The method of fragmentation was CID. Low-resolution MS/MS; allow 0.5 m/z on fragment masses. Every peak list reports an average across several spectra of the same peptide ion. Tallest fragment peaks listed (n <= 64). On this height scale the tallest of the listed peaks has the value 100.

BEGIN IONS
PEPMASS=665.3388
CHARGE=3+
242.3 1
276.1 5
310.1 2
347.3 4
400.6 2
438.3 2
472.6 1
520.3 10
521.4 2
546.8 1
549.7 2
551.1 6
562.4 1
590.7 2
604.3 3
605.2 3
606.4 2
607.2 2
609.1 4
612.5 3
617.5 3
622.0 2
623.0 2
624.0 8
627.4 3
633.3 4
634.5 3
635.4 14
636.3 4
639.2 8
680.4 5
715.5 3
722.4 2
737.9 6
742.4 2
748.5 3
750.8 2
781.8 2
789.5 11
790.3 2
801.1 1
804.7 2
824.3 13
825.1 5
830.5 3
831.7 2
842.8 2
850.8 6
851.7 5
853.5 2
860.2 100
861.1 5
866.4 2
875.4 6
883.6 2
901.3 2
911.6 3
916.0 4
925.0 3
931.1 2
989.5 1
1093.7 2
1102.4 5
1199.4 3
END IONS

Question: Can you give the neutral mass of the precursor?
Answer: A neutral mass of 1992.995 Da follows from (m/z − 1.00728) × 3.

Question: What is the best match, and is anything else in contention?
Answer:
#1 FQAAFSHISEQIDPIYK - 99%

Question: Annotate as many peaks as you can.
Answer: 276.1 b2, 310.1 y2, 347.3 b3, 520.3 y4, 521.4 y4 M+1, 624.0 b11(2+), 635.4 y5, 636.3 y5 M+1, 680.4 b12(2+), 715.5 y12(2+), 737.9 b13(2+), 748.5 y6, 789.5 b7, 824.3 y14(2+), 860.2 y15(2+), 989.5 b9